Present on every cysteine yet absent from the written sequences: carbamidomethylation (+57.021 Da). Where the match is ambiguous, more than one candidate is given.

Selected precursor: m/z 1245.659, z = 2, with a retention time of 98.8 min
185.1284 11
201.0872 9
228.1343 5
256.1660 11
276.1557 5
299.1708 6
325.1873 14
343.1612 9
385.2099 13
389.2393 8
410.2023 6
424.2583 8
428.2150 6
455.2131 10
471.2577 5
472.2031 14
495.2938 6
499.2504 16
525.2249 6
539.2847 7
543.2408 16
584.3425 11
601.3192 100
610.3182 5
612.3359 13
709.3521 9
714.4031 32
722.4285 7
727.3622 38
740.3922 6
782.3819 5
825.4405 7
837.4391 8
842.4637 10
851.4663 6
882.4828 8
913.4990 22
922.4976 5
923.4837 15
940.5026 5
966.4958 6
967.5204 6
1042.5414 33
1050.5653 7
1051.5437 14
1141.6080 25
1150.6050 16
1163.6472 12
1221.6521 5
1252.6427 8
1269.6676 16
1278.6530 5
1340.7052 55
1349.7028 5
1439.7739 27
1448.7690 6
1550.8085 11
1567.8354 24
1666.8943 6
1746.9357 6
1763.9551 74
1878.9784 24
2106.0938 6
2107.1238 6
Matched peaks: [(276.1557, "y2 +EK"), (389.2393, "y3 +I"), (601.3192, "y5 +PD"), (714.4031, "y6 +L"), (842.4637, "y7 +Q"), (913.4990, "y8 +A"), (1042.5414, "y9 +E"), (1141.6080, "y10 +V"), (1269.6676, "y11 +Q"), (1340.7052, "y12 +A"), (1439.7739, "y13 +V"), (1567.8354, "y14 +Q"), (1666.8943, "y15 +V"), (1763.9551, "y16 +P"), (882.4828, "y16^2"), (1878.9784, "y17 +D"), (2106.0938, "y20 +GGL"), (185.1284, "b2 +AL"), (256.1660, "b3 +A"), (385.2099, "b4 +E"), (499.2504, "b6 +GG"), (612.3359, "b7 +L"), (727.3622, "b8 +D"), (923.4837, "b10 +PV"), (1051.5437, "b11 +Q"), (1150.6050, "b12 +V"), (1221.6521, "b13 +A"), (1349.7028, "b14 +Q"), (1448.7690, "b15 +V"), (825.4405, "y7-17"), (1252.6427, "y11-17"), (1550.8085, "y14-17"), (1746.9357, "y16-17"), (709.3521, "b8-18"), (471.2577, "a6"), (584.3425, "a7"), (201.0872, "internal AE"), (228.1343, "internal VQ"), (299.1708, "internal QVA"), (325.1873, "internal PVQ"), (343.1612, "internal GGLD"), (424.2583, "internal PVQV"), (428.2150, "internal AQVE"), (455.2131, "internal PDIE"), (495.2938, "internal PVQVA")]
Putative IDs:
1) ALAEGGLDPVQVAQVEAQLPDIEK (99%)
PTMs: none | Chemical formula: C109H180N28O38 | Theoretical neutral mass: 2489.3013 Da | Matched intensity: 85% | Bond coverage: 19 of 23 | Precursor neutral mass: 2489.303 Da | Peptide ends: one end was not made by the enzyme | Order not shown by the fragments: A1-L2, P20-D21, E23-K24

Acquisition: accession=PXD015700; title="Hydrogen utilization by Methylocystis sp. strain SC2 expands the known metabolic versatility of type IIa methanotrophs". The sample was taken from Methylocystis hydrogenophila. The sample: strain: SC2; material: cells. Digestion enzyme: trypsin. Tandem mass spectra were obtained on Q Exactive.